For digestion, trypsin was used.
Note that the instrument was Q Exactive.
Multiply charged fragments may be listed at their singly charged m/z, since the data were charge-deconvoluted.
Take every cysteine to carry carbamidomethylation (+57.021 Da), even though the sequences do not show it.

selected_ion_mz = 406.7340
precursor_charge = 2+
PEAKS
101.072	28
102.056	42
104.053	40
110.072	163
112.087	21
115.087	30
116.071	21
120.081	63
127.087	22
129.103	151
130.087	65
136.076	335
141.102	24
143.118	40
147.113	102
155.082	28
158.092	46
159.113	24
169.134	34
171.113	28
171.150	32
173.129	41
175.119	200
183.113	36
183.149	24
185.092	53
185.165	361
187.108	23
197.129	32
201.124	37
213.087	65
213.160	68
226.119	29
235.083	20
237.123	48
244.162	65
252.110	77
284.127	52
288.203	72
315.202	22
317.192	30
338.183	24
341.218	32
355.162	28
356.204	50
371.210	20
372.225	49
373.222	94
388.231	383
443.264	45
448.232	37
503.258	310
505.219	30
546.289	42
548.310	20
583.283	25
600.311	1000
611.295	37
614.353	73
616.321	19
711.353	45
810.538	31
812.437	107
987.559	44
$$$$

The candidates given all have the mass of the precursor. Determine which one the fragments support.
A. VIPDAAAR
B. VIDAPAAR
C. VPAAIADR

A, sequence VIPDAAAR. How many b and y ions match? 6 for A, 4 for B and 2 for C.

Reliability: confident
Ion assignments:
600.311 → y6
388.231 → y4
185.165 → a2
503.258 → y5
175.119 → y1
213.160 → b2
213.087 → internal-PD
185.092 → internal-PD-CO
284.127 → internal-PDA
158.092 → y1-NH3
317.192 → y3
355.162 → internal-PDAA
583.283 → y6-NH3
112.087 → Imm-R-NH3